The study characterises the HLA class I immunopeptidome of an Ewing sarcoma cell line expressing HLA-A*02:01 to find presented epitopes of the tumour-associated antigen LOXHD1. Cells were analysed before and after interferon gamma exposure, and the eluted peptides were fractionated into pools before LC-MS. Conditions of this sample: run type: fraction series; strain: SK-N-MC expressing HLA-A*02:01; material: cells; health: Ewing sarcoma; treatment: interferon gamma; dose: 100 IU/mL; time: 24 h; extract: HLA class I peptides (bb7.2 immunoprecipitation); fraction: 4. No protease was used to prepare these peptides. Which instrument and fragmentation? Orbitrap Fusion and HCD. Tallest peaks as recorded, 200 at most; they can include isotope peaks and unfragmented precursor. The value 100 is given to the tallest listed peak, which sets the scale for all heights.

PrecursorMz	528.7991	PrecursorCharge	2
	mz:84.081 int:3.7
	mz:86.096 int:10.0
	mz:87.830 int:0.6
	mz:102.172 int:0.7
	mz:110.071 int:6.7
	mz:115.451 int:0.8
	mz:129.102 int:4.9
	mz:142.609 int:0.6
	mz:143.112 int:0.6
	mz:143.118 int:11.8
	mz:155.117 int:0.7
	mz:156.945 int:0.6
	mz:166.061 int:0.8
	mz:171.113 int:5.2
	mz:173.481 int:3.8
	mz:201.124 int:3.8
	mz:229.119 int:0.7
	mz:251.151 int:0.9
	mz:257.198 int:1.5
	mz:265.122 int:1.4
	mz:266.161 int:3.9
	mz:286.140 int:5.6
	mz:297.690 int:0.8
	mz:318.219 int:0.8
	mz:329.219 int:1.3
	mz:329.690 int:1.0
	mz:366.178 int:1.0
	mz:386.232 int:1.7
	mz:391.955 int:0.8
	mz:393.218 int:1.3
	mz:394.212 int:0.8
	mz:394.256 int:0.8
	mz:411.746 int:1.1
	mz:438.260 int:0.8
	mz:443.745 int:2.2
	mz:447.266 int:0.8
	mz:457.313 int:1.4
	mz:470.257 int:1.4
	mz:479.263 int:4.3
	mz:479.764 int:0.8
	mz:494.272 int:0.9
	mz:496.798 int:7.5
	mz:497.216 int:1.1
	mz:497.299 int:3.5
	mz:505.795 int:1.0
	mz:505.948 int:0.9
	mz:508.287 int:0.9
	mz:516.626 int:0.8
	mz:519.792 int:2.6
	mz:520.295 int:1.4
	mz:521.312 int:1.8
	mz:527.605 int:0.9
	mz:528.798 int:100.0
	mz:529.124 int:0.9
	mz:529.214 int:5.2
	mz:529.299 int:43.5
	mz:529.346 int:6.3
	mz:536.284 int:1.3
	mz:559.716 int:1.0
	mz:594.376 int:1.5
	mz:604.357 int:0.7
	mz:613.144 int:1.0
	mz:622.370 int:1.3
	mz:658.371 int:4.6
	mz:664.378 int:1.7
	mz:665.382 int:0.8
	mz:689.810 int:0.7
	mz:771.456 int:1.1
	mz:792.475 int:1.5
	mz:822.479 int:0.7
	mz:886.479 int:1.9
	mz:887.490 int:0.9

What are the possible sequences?
GLDIHKKM(ox)V, probability 99%

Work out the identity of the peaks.
265.12 y2, 393.22 y3, 521.31 y4, 658.37 y5, 329.69 y5^2+, 771.46 y6, 386.23 y6^2+, 886.48 y7, 443.75 y7^2+, 171.11 b2, 286.14 b3, 536.28 b5, 664.38 b6, 792.48 b7, 470.26 b8^2+, 201.12 y2-CH4SO, 329.22 y3-CH4SO, 457.31 y4-CH4SO, 594.38 y5-CH4SO, 297.69 y5-CH4SO^2+, 822.48 y7-CH4SO, 411.75 y7-CH4SO^2+, 143.12 a2, 508.29 a5, 496.80 precursor-CH4SO^2+, 519.79 precursor-H2O^2+, 528.80 precursor^2+, 229.12 internal-LD, 251.15 internal-IH, 257.20 internal-KK, 266.16 internal-HK, 366.18 internal-DIH, 394.26 internal-HKK, 479.26 internal-LDIH, 494.27 internal-DIHK, 84.08 imm. K-NH3, 86.10 imm. L/I, 110.07 imm. H, 497.30 precursor-CH4SO^2+ isotope, 520.30 precursor-H2O^2+ isotope, 529.30 precursor^2+ isotope, 665.38 b6 isotope, 887.49 y7 isotope